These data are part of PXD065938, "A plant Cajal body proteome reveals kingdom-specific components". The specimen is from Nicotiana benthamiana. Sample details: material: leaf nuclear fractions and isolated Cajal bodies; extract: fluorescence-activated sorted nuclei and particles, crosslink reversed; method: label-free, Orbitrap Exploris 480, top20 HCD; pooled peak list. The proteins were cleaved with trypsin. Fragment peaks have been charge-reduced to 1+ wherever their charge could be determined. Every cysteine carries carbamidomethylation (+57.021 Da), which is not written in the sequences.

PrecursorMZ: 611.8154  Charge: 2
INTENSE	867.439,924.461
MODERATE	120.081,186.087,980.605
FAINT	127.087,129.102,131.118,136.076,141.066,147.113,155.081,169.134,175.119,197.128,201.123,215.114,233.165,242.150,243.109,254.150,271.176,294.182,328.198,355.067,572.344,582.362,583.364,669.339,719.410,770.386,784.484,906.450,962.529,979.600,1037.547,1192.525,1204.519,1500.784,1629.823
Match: GGALGPTM[Dioxidation]AFLR (very likely, 85%)
Molecular formula: C53H87N15O16S | Calculated mass: 1221.6176 Da | Error: -1.1 ppm | Backbone bonds with an ion: 6 of 11 | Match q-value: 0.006 | Order not fixed by the main ion series: G1-A3, M8-L11
Marked peaks: 175.119 [y1], 669.339 [y5], 770.386 [y6], 867.439 [y7], 924.461 [y8], 1037.547 [y9], 186.087 [b3], 271.176 [y2-NH3], 906.450 [y8-H2O], 127.087 [int(GP-CO)], 155.081 [int(GP)], 242.150 [int(GAL)], 120.081 [imm F]